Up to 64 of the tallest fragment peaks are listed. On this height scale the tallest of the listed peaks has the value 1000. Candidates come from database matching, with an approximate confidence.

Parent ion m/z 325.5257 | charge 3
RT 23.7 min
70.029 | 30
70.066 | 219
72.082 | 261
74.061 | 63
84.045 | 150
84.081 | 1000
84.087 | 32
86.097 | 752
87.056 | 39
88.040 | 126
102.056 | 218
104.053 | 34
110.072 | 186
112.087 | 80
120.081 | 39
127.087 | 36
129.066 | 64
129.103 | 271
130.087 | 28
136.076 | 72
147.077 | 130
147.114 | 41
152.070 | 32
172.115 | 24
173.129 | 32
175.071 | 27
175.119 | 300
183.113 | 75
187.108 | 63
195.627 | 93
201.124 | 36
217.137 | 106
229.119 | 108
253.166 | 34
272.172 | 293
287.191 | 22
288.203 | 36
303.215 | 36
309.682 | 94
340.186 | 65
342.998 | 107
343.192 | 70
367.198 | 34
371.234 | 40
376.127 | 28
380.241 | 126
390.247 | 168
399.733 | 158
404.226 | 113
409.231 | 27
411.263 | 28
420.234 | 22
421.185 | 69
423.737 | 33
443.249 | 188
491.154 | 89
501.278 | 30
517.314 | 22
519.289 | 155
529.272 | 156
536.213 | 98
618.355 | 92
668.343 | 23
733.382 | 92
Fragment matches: 175.119 y1 +R, 303.215 y2 +K, 390.247 y3 +S, 195.627 y3²⁺, 519.289 y4 +E, 618.355 y5 +V, 309.682 y5²⁺, 733.382 y6 +D, 367.198 y6²⁺, 423.737 y7²⁺ +L, 501.278 y4-H2O, 340.186 b3-NH3, 72.082 imm. V, 84.045 imm. E-H2O, 84.081 imm. K-NH3, 86.097 imm. L/I, 88.040 imm. D, 102.056 imm. E, 112.087 imm. R-NH3
Leading candidate: KLDVESKR
Estimated probability: 0.99
Mods: none
Elemental formula: C41H75N13O14
Calculated mass: 973.5556 Da
Share of listed intensity explained: 52%
Protein: Lysophosphatidic acid:oleoyl-CoA acyltransferase 1 (LOA1, Q06508)
Residues: 278-285
Order taken from the database: none

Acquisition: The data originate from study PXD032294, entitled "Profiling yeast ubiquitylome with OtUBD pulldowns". organism=Saccharomyces cerevisiae. Conditions of this sample: material: whole cell lysate, affinity pulldown eluate; medium: YPD; time: mid-exponential phase. The protein sample was treated with trypsin for digestion. Data acquired on Q Exactive.